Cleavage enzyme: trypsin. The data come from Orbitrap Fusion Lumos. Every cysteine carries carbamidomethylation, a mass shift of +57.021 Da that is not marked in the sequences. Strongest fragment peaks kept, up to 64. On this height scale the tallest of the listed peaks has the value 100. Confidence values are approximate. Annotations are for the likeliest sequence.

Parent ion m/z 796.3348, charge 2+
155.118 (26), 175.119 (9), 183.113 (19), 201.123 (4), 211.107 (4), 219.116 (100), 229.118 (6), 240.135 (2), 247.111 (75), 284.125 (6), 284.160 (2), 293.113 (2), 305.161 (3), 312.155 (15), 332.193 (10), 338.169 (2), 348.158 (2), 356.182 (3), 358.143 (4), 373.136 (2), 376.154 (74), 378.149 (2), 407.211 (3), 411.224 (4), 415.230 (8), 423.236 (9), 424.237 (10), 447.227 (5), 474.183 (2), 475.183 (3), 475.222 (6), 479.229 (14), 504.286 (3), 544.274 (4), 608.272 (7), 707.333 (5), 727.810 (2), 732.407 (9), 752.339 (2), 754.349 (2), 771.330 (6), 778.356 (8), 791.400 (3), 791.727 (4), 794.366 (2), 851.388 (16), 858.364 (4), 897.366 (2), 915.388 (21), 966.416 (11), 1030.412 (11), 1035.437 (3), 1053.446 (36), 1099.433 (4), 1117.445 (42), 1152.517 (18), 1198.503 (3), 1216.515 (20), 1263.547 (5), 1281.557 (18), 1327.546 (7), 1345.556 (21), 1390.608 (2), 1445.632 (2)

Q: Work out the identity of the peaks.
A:
- b2-CH4SO, 183.113
- internal VE-CO, 201.123
- internal VE-H2O, 211.107
- a2, 219.116
- internal VE, 229.118
- b2, 247.111
- internal YE, 293.113
- b3-CH4SO, 312.155
- y3, 332.193
- a3, 348.158
- b3-H2O, 358.143
- b3, 376.154
- b4-CH4SO, 411.224
- y4-CH4SO, 415.230
- a4, 447.227
- b4, 475.222
- y4, 479.229
- y5-CH4SO, 544.274
- y5, 608.272
- y6-CH4SO, 707.333
- y6, 771.330
- y7-CH4SO, 794.366
- y8-CH4SO, 851.388
- y7, 858.364
- y8, 915.388
- y9-CH4SO, 966.416
- y9, 1030.412
- y10-CH4SO, 1053.446
- y10-H2O, 1099.433
- y10, 1117.445
- y11-CH4SO, 1152.517
- y11-H2O, 1198.503
- y11, 1216.515
- y12-CH4SO, 1281.557
- y12-H2O, 1327.546
- y12, 1345.556

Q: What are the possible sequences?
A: M[Oxidation]VEVSDGSYEM[Oxidation]GQK
Assignment confidence: very strong

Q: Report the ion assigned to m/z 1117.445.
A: Ion: y10. m/z: 1117.445. Corresponds to the last 10 residues (SDGSYEMGQK), charge 1+.